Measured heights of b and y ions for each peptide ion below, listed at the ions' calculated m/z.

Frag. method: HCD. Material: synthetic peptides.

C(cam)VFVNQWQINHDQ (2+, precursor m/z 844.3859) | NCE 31
260.106 | 999 <b2> / 262.103 | 43 <y2> / 399.162 | 233 <y3> / 407.175 | 820 <b3> / 506.243 | 108 <b4> /
513.205 | 414 <y4> / 591.768 | 11 <y9++> / 620.286 | 56 <b5> / 626.289 | 286 <y5> / 714.836 | 13 <y11++> /
748.345 | 69 <b6> / 754.348 | 170 <y6> / 934.424 | 28 <b7> / 940.427 | 390 <y7> / 1068.486 | 101 <y8> /
1182.529 | 502 <y9> / 1281.597 | 230 <y10> / 1428.666 | 234 <y11>

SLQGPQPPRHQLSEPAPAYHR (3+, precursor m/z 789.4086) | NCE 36
156.593 | 50 <y2++> / 175.119 | 428 <y1> / 201.123 | 260 <b2> / 312.178 | 208 <y2> / 386.203 | 82 <b4> /
643.331 | 280 <y5> / 781.403 | 67 <y13++> / 811.421 | 861 <y7> / 829.929 | 58 <y14++> / 878.456 | 903 <y15++> /
940.464 | 72 <y8> / 991.011 | 464 <y17++> / 1019.522 | 999 <y18++> / 1027.496 | 261 <y9> / 1083.551 | 95 <y19++> /
1140.580 | 73 <y10> / 1405.697 | 78 <y12>

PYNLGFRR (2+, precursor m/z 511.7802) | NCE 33
175.119 | 999 <y1> / 261.123 | 370 <b2> / 324.701 | 66 <y5++> / 375.166 | 435 <b3> / 381.722 | 198 <y6++> /
424.724 | 31 <b7++> / 463.254 | 322 <y7++> / 488.250 | 94 <b4> / 535.310 | 150 <y4> / 648.394 | 128 <y5> /
762.437 | 203 <y6> / 848.441 | 232 <b7> / 925.500 | 102 <y7>

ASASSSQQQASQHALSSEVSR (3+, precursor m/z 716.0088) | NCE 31
159.076 | 602 <b2> / 175.119 | 155 <y1> / 230.114 | 125 <b3> / 262.151 | 124 <y2> / 289.151 | 66 <y5++> /
317.146 | 228 <b4> / 361.219 | 71 <y3> / 490.262 | 76 <y4> / 493.257 | 249 <y9++> / 577.294 | 163 <y5> /
600.802 | 253 <y11++> / 636.321 | 477 <y12++> / 664.326 | 508 <y6> / 700.350 | 295 <y13++> / 764.379 | 375 <y14++> /
777.410 | 436 <y7> / 828.408 | 326 <y15++> / 848.447 | 553 <y8> / 871.924 | 940 <y16++> / 915.440 | 939 <y17++> /
958.956 | 999 <y18++> / 985.506 | 326 <y9> / 994.475 | 367 <y19++> / 1113.565 | 92 <y10> / 1200.597 | 210 <y11>

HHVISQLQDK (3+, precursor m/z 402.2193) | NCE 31
147.113 | 214 <y1> / 244.142 | 66 <b4++> / 252.145 | 65 <y4++> / 262.140 | 307 <y2> / 275.125 | 865 <b2> /
287.658 | 131 <b5++> / 374.194 | 999 <b3> / 390.198 | 173 <y3> / 487.278 | 186 <b4> / 503.282 | 493 <y4> /
574.310 | 51 <b5> / 631.341 | 90 <y5> / 702.368 | 63 <b6> / 718.373 | 466 <y6>

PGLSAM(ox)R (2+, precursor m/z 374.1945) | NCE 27
155.081 | 756 <b2> / 175.119 | 464 <y1> / 268.166 | 82 <b3> / 393.191 | 53 <y3> / 480.223 | 521 <y4> /
593.308 | 305 <y5> / 650.329 | 999 <y6>

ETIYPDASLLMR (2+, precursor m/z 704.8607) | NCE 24
175.119 | 19 <y1> / 231.098 | 57 <b2> / 306.159 | 9 <y2> / 344.182 | 198 <b3> / 451.742 | 182 <y8++> /
507.245 | 71 <b4> / 532.328 | 12 <y4> / 533.273 | 204 <y9++> / 619.360 | 26 <y5> / 690.397 | 40 <y6> /
790.362 | 11 <b7> / 805.424 | 34 <y7> / 902.476 | 999 <y8> / 1065.540 | 248 <y9> / 1178.624 | 60 <y10>

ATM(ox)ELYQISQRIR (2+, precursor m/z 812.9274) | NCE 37
173.092 | 273 <b2> / 175.119 | 999 <y1> / 288.203 | 289 <y2> / 320.127 | 132 <b3> / 386.743 | 33 <y6++> /
444.304 | 49 <y3> / 449.170 | 304 <b4> / 450.772 | 153 <y7++> / 532.304 | 221 <y8++> / 562.254 | 114 <b5> /
572.363 | 54 <y4> / 588.846 | 803 <y9++> / 653.367 | 435 <y10++> / 659.395 | 282 <y5> / 900.537 | 284 <y7> /
1063.601 | 430 <y8> / 1176.685 | 142 <y9> / 1305.727 | 50 <y10>

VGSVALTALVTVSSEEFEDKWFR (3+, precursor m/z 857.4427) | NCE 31
157.097 | 418 <b2> / 175.119 | 471 <y1> / 244.129 | 899 <b3> / 322.187 | 244 <y2> / 343.198 | 169 <b4> /
414.235 | 307 <b5> / 508.267 | 421 <y3> / 636.362 | 426 <y4> / 779.862 | 188 <y12++> / 879.920 | 389 <y14++> /
880.431 | 939 <y6> / 936.462 | 514 <y15++> / 971.981 | 481 <y16++> / 1022.505 | 878 <y17++> / 1079.047 | 311 <y18++> /
1114.565 | 326 <y19++> / 1372.617 | 333 <y10> / 1459.649 | 999 <y11> / 1558.717 | 273 <y12> / 1659.765 | 446 <y13>

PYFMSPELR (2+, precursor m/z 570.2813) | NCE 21
175.119 | 12 <y1> / 261.123 | 590 <b2> / 288.203 | 107 <y2> / 408.192 | 270 <b3> / 514.298 | 181 <y4> /
521.755 | 26 <y8++> / 539.232 | 99 <b4> / 601.330 | 302 <y5> / 626.264 | 82 <b5> / 732.371 | 344 <y6> /
852.360 | 50 <b7> / 879.439 | 999 <y7> / 1042.503 | 198 <y8>

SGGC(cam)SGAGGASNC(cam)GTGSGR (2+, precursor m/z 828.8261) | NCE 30
202.082 | 57 <b3> / 232.140 | 104 <y2> / 362.113 | 98 <b4> / 376.194 | 161 <y4> / 477.242 | 65 <y5> /
534.263 | 177 <y6> / 577.203 | 110 <b7> / 694.294 | 203 <y7> / 808.337 | 164 <y8> / 895.369 | 381 <y9> /
966.406 | 195 <y10> / 1023.427 | 305 <y11> / 1080.449 | 999 <y12> / 1151.486 | 260 <y13> / 1208.507 | 340 <y14> /
1295.539 | 285 <y15>